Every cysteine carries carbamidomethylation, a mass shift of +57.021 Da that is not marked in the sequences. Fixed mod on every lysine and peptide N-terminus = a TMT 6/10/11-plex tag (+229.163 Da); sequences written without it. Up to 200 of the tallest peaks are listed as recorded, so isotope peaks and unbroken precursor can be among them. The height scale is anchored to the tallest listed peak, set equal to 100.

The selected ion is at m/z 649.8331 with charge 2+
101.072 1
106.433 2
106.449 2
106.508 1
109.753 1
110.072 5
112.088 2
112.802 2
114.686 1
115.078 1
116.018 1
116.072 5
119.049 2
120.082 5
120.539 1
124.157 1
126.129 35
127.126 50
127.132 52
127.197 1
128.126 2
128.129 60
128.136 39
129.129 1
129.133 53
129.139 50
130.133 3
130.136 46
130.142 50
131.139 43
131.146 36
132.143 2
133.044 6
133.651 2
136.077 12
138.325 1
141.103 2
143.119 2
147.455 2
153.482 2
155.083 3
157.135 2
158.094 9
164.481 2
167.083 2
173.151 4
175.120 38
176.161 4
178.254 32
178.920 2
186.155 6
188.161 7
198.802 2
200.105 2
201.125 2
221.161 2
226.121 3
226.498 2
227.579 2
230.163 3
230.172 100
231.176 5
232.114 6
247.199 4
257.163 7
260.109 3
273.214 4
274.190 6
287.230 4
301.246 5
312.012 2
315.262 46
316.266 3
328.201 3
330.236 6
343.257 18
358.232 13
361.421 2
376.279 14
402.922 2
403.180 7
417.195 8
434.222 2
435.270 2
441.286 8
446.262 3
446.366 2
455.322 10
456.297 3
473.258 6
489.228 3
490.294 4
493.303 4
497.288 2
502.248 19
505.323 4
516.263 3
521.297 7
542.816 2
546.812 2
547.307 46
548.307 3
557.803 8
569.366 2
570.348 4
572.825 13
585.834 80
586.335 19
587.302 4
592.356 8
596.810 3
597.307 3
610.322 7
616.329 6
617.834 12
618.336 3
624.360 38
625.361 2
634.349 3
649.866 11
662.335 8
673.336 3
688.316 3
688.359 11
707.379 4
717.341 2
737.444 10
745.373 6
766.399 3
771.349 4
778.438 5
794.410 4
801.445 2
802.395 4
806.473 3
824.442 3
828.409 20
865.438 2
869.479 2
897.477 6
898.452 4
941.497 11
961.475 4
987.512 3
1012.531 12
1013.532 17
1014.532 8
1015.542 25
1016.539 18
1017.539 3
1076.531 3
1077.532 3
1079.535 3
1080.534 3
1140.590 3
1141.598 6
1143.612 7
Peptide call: IM[Oxidation]M[Oxidation]DICVR
Certainty: confident, 99%
Modifications: oxidation on M2 and oxidation on M3; Formula: C50[13C]4H96N13[15N]O16S3; Share of listed intensity explained: 55%; Cleavages seen: 7 of 7; Protein: 4Fe-4S ferredoxin, iron-sulfur binding (Dhaf_0257, B8G0Q6); Location: 91-98; Organism: Desulfitobacterium hafniense
Annotation: intact tag (230.172); reporter (128.129); reporter (129.133); reporter (127.132); reporter (127.126); reporter (129.139); reporter (130.142); y4 (547.307); a1 (315.262); reporter (130.136); reporter (131.139); reporter (128.136); y1 (175.120); reporter (131.146); reporter (126.129); b1 (343.257); p-CH4SO²⁺ (617.834); b4-CH4SO (688.359); y1-NH3 (158.094); y3-NH3 (417.195); y5 (662.335); y2-NH3 (257.163); immonium C(cam) (133.044); y2 (274.190); y6-CH4SO (745.373); intact tag+i (231.176); b2 (490.294); b6-CH4SO (961.475); reporter (130.133); p-CH4SO²⁺+i (618.336); a1+i (316.266); y4+i (548.307); b5-CH4SO (801.445); immonium R-NH3 (112.088); b5 (865.438); y3 (434.222); reporter+i (132.143); reporter (128.126); reporter (129.129)

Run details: Sample source (organism): Desulfitobacterium hafniense DCB-2. Sample conditions: strain: DCB-2; material: cells; extract: OFF-Gel peptide fraction; fraction: 07. Digestion was done with trypsin. For these measurements the instrument was Orbitrap Fusion Lumos and fragmentation was done by HCD.